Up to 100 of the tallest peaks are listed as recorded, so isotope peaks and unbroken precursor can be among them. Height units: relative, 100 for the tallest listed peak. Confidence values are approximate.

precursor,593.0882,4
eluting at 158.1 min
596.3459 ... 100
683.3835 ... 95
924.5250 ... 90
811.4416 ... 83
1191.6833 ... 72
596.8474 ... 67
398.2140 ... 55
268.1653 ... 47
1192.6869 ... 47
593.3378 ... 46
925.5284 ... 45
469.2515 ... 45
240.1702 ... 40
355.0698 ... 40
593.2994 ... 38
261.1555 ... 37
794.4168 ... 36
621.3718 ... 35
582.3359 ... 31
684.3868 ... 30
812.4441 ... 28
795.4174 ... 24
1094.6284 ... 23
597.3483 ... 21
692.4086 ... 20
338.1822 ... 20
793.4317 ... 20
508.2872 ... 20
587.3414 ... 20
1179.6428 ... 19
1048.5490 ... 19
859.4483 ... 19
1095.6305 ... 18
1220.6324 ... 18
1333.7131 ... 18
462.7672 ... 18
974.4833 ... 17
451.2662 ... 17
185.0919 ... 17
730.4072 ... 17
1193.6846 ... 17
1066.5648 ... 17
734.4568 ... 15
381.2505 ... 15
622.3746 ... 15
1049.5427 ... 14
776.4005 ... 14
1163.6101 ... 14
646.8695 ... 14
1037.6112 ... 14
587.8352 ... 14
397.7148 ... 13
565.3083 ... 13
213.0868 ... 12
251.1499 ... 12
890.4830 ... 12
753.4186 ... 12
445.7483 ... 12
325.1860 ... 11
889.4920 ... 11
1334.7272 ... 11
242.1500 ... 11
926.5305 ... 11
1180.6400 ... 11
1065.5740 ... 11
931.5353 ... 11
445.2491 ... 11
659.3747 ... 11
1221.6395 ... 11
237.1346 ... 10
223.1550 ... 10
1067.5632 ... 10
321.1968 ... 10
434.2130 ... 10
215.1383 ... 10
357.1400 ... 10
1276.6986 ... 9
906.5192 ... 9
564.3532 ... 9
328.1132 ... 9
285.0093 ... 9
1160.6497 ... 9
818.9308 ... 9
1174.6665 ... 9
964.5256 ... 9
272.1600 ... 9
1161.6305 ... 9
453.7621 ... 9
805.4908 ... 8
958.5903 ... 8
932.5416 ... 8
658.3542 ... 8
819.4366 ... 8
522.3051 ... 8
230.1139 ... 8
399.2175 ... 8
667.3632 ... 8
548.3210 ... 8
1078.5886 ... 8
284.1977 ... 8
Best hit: LGITVHIANGTTPGILQTIAHGGK
Confidence: very strong, 99%
Theoretical neutral mass: 2368.3227 Da
Error: +0.4 ppm
Matched intensity: 67%
Bond coverage: 15 of 23
Protein: Glutamate 5-kinase (proB, Q8KCG4)
Position in protein: 228-251
Precursor neutral mass: 2368.324 Da
Peak labels: [(261.1555, "y_3"), (398.2140, "y_4"), (469.2515, "y_5"), (582.3359, "y_6"), (683.3835, "y_7"), (811.4416, "y_8"), (924.5250, "y_9"), (462.7672, "y_9^2"), (1037.6112, "y_10"), (1094.6284, "y_11"), (1191.6833, "y_12"), (596.3459, "y_12^2"), (646.8695, "y_13^2"), (284.1977, "b_3"), (621.3718, "b_6"), (734.4568, "b_7"), (805.4908, "b_8"), (565.3083, "y_6-NH3"), (793.4317, "y_8-H2O"), (794.4168, "y_8-NH3"), (397.7148, "y_8-NH3^2"), (906.5192, "y_9-H2O"), (453.7621, "y_9-H2O^2"), (1174.6665, "y_12-NH3"), (587.3414, "y_12-H2O^2"), (587.8352, "y_12-NH3^2"), (451.2662, "b_9-H2O^2"), (1160.6497, "b_12-H2O"), (1161.6305, "b_12-NH3"), (658.3542, "b_14-NH3^2"), (215.1383, "int IT"), (223.1550, "int HI-CO"), (230.1139, "int QT"), (237.1346, "int VH"), (242.1500, "int LQ"), (251.1499, "int HI"), (268.1653, "int PGI"), (272.1600, "int GIT"), (338.1822, "int TVH"), (381.2505, "int PGIL"), (399.2175, "y_4 13C"), (596.8474, "y_12^2 13C"), (597.3483, "y_12^2 13C2"), (622.3746, "b_6 13C"), (684.3868, "y_7 13C"), (795.4174, "y_8-NH3 13C"), (812.4441, "y_8 13C"), (925.5284, "y_9 13C"), (926.5305, "y_9 13C2"), (1095.6305, "y_11 13C"), (1192.6869, "y_12 13C"), (1193.6846, "y_12 13C2")]

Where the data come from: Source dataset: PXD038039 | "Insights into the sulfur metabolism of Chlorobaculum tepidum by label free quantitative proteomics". Taxonomy: Chlorobaculum tepidum TLS. The sample was digested using trypsin. MS2 fragmentation method: HCD.